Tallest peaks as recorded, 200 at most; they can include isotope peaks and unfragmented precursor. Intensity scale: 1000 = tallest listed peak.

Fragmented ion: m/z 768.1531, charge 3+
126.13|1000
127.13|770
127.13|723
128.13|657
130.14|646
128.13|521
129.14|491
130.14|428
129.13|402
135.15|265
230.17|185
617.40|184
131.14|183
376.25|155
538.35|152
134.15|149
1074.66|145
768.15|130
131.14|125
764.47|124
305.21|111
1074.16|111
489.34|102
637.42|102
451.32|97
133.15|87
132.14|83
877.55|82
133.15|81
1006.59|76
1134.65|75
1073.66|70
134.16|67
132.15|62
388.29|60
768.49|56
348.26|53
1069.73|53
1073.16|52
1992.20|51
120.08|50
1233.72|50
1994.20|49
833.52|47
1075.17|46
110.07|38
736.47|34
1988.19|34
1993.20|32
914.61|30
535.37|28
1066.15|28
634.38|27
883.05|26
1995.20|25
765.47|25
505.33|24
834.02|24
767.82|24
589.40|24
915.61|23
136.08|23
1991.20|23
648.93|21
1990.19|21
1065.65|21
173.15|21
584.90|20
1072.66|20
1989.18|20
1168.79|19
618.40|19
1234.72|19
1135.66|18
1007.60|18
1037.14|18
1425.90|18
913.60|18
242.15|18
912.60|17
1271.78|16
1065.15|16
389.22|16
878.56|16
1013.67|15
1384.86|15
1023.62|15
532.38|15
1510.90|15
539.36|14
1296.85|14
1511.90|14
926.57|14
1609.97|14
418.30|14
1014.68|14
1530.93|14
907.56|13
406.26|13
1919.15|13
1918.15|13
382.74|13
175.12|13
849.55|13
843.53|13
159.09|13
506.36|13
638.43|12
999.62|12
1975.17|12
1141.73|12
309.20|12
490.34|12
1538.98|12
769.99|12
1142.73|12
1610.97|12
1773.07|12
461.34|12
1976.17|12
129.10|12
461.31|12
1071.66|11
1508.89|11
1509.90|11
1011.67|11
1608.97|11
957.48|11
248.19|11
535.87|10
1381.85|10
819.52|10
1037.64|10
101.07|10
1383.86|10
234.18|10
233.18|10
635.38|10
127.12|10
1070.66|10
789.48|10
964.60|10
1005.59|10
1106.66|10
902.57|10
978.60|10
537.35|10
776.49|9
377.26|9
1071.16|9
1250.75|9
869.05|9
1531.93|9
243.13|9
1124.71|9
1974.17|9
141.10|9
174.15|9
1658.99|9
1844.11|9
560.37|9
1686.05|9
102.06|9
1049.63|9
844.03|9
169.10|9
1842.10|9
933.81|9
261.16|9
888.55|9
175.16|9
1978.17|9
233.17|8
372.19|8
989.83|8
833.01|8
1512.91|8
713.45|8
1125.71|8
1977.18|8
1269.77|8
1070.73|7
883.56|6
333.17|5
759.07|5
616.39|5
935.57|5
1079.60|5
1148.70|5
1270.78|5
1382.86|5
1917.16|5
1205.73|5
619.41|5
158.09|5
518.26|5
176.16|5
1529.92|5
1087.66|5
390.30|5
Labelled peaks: {"451.32": "y1 +K[TMTpro]", "538.35": "y2 +S", "637.42": "y3 +V", "1069.73": "y4 +K[TMTpro]", "535.37": "y4++", "1168.79": "y5 +V", "584.90": "y5++", "1296.85": "y6 +Q", "648.93": "y6++", "1425.90": "y7 +E", "713.45": "y7++", "1538.98": "y8 +L", "769.99": "y8++", "1686.05": "y9 +F", "843.53": "y9++", "907.56": "y10++ +Q", "376.25": "b1 +[TMTpro]-A", "489.34": "b2 +L", "617.40": "b3 +Q", "764.47": "b4 +F", "877.55": "b5 +L", "1006.59": "b6 +E", "1134.65": "b7 +Q", "1233.72": "b8 +V", "833.52": "b9++ +K[TMTpro]", "883.05": "b10++ +V", "926.57": "b11++ +S", "619.41": "y3-H2O", "348.26": "a1", "461.34": "a2", "589.40": "a3", "736.47": "a4", "849.55": "a5", "978.60": "a6", "1106.66": "a7", "1205.73": "a8", "768.15": "parent+++", "233.17": "int. FL-CO", "242.15": "int. LQ", "243.13": "int. LE", "261.16": "int. FL", "389.22": "int. LQF", "518.26": "int. QFLE", "532.38": "int. VK[TMTpro]", "789.48": "int. EQVK[TMTpro]", "101.07": "immonium Q", "102.06": "immonium E", "120.08": "immonium F", "305.21": "tag ion", "126.13": "tag reporter", "127.12": "tag reporter", "127.13": "tag reporter", "127.13": "tag reporter", "128.13": "tag reporter", "128.13": "tag reporter", "129.13": "tag reporter", "129.14": "tag reporter", "130.14": "tag reporter", "130.14": "tag reporter", "131.14": "tag reporter", "131.14": "tag reporter", "132.14": "tag reporter", "132.15": "tag reporter", "133.15": "tag reporter", "133.15": "tag reporter", "134.15": "tag reporter", "134.16": "tag reporter", "135.15": "tag reporter", "377.26": "b1 isotope", "490.34": "b2 isotope", "535.87": "y4++ isotope", "539.36": "y2 isotope", "618.40": "b3 isotope", "638.43": "y3 isotope", "765.47": "b4 isotope", "768.49": "parent+++ isotope", "834.02": "b9++ isotope", "844.03": "y9++ isotope", "878.56": "b5 isotope", "883.56": "b10++ isotope", "1007.60": "b6 isotope", "1070.73": "y4 isotope", "1135.66": "b7 isotope", "1234.72": "b8 isotope"}
Top candidate: [TMTpro]-ALQFLEQVK[TMTpro]VSK[TMTpro] [0.99]
Elemental formula: C88[13C]21H183N19[15N]6O27; Calculated mass: 2301.4242 Da; Precursor error: +5.8 ppm; Backbone bonds with an ion: 11 of 11; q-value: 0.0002; Organism: Mus musculus; Measured neutral mass: 2301.437 Da

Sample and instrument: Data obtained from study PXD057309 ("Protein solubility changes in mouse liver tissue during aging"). Sample source (organism): Mus musculus. Sample details: run type: fraction series; material: liver; fraction: 22. The sample was digested using trypsin. Acquisition details: instrument Orbitrap Exploris 480, fragmentation HCD.